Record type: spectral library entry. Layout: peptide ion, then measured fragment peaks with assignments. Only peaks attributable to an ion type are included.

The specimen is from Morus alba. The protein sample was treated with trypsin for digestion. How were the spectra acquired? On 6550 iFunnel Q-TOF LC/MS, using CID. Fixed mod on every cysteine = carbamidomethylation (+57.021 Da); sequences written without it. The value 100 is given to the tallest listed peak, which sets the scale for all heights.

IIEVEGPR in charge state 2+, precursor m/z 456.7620
70.063(4)[Imm-P]  72.082(3)[Imm-V]  86.096(100)[Imm-L/I]  102.055(4)[Imm-E]  199.180(96)[a2]  220.616(6)[y4-18^2]
227.175(45)[b2]  272.167(5)[y2]  329.191(9)[y3]  356.218(13)[b3]  400.218(3)[y7^2]  557.306(23)[y5]
584.322(3)[b5]  686.345(91)[y6]  799.427(16)[y7]
Probability: 0.90

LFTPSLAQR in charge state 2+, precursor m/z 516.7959
86.095(66)[Imm-L/I]  120.080(21)[Imm-F]  233.163(59)[a2]  261.158(30)[b2]  336.197(10)[y6^2]  344.197(11)[b3-18]
362.205(35)[b3]  377.709(30)[y7-18^2]  386.725(17)[y7^2]  460.255(11)[y8^2]  507.787(100)[parent-18^2]  659.377(9)[b6]
671.383(42)[y6]  772.427(14)[y7]
Probability: 0.90

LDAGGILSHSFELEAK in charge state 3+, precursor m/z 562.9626
84.080(7)[Imm-K-17]  86.096(100)[Imm-L/I]  102.056(7)[Imm-E]  110.071(10)[Imm-H]  120.079(5)[Imm-F]  147.111(12)[y1]
201.123(37)[a2]  218.149(23)[y2]  229.119(40)[b2]  460.277(5)[y4]  524.260(5)[y9^2]  556.950(8)[parent-18^3]
580.805(5)[y10^2]  581.307(6)[y10^2 M+1]  657.338(6)[y12-17^2]  694.361(12)[y13^2]  721.377(6)[y14-17^2]  729.882(37)[y14^2]
787.400(25)[y15^2]
Probability: 0.99

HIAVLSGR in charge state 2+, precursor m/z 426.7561
86.095(26)[Imm-L/I]  110.071(100)[Imm-H]  112.086(7)[Imm-R-17]  175.119(11)[y1]  185.128(25)[int(IA)]  223.153(43)[a2]
251.148(69)[b2]  302.142(12)[y3-17]  304.182(13)[b3-18]  432.253(15)[y4]  531.325(9)[y5]  534.334(5)[b5]
602.356(87)[y6]  715.443(34)[y7]
Probability: 0.99